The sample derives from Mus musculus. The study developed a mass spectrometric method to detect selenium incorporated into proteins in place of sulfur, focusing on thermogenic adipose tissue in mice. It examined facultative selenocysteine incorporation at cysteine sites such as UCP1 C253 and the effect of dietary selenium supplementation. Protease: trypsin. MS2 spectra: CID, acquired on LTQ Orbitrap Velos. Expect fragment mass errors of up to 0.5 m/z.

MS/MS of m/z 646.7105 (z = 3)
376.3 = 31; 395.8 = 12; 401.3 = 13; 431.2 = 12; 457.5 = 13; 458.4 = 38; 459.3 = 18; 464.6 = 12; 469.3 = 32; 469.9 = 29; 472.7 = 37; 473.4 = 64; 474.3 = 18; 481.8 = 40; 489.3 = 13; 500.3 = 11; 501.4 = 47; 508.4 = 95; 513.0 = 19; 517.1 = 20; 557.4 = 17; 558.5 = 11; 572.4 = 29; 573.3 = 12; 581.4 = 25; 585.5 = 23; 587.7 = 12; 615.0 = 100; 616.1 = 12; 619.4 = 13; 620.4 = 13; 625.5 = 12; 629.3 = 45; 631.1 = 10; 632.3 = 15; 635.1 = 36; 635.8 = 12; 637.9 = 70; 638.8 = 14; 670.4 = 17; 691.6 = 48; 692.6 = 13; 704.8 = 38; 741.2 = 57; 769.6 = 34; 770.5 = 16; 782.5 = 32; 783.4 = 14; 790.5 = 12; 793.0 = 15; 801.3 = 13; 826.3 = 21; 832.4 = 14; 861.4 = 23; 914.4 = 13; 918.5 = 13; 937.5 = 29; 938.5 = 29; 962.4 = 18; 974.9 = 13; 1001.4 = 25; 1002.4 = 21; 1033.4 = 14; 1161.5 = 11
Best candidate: [TMT6plex]-NAGTC[Nethylmaleimide]LSPAVIVGLLR
Match probability: 0.99
Runners-up: n/a
PTMs: a TMT 6/10/11-plex tag on the N-terminus and N-ethylmaleimide on C5 | Elemental formula: C83[13C]4H149N22[15N]O24S | Precursor error: +6.5 ppm | Observed mass: 1937.110 Da | Residues whose order the peaks leave open: N1-C5, P8-A9, L15-R16
Annotated peaks: y_3 401.3, y_4 458.4, y_5 557.4, y_6 670.4, y_7 769.6, y_9 937.5, y_9²⁺ 469.3, y_10²⁺ 513.0, b_5 801.3, b_6 914.4, b_7 1001.4, b_9²⁺ 585.5, b_10²⁺ 635.1, b_11²⁺ 691.6, b_12²⁺ 741.2, b_14²⁺ 826.3, y_7 isotope 770.5